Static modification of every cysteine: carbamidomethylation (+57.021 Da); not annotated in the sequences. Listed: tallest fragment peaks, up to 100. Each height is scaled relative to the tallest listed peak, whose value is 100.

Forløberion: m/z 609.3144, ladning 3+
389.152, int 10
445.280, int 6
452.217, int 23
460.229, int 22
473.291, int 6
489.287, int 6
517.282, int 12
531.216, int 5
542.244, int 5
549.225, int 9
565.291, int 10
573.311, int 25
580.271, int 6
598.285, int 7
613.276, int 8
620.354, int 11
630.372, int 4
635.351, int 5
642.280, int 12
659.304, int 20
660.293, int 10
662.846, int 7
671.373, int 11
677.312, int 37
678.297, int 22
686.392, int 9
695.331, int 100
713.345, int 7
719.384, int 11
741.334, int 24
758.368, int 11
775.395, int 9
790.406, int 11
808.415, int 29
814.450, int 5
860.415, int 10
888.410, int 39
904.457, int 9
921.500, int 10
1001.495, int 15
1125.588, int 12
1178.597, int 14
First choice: WAMLGAAGFIIPEALNK with an aluminium ion in place of three protons (+23.958 Da) (unlocalised)
P(correct): 90%
Other possibilities: none
Measured neutral mass: 1824.921 Da
Assigned peaks: {"y_4": 445.280, "int. PE[Cation:Al]ALN": 549.225, "y_5-H2O": 580.271, "y_13++": 662.846, "y_6": 695.331, "y_14++": 719.384, "b_8": 758.368, "y_7-H2O": 790.406, "y_7": 808.415, "y_8": 921.500, "y_10": 1125.588}

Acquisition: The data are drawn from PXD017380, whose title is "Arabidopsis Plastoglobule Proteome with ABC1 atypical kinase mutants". Organism: Arabidopsis thaliana. The protein sample was treated with trypsin for digestion. For these measurements the instrument was Q Exactive.